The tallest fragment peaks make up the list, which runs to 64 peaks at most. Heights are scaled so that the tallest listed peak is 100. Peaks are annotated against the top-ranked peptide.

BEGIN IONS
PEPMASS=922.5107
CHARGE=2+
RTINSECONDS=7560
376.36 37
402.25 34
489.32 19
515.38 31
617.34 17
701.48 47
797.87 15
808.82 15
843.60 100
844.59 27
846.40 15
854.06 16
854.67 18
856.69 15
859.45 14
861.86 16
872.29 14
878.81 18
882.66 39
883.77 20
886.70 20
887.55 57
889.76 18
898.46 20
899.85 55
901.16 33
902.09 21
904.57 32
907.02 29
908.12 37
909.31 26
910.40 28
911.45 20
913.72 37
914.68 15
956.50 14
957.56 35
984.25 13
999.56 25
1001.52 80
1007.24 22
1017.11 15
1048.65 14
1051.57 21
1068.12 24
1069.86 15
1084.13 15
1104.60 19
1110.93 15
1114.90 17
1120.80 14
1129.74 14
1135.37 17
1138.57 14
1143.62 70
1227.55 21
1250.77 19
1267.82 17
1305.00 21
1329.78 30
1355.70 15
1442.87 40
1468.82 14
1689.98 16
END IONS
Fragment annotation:
m/z 843.60: y5
m/z 1001.52: b6
m/z 1143.62: y7
m/z 887.55: b5
m/z 701.48: b4
m/z 1442.87: y9
m/z 376.36: y1
m/z 913.72: prec-H2O 2+
m/z 957.56: y6
m/z 402.25: b2
m/z 515.38: b3
m/z 1329.78: y8
m/z 844.59: y5 isotope
m/z 1227.55: b8
m/z 489.32: y2
m/z 617.34: y3
m/z 1355.70: b9
m/z 1468.82: b10
ID: [+229.1629]-GDIWWNPEQLK[+229.1629] - high
Mods: a TMT 6/10/11-plex tag on the N-terminus and a TMT 6/10/11-plex tag on K11 | Chemical formula: C81[13C]8H132N18[15N]2O22 | Calculated mass: 1843.0034 Da | Intensity explained: 43% | Cleavages seen: 8 of 10 | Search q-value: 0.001 | From protein: HEAT repeat-containing protein 1 (HEATR1, Q9H583) | Protein positions: 809-819 | Organism: Homo sapiens | Order not fixed by the main ion series: G1-D2, P7-E8

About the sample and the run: The sample under study is from Homo sapiens. Proteolysis: trypsin. Fragment spectra were generated by CID and measured on Orbitrap Fusion Lumos. Fragment masses are of low resolution, good to about 0.5 m/z.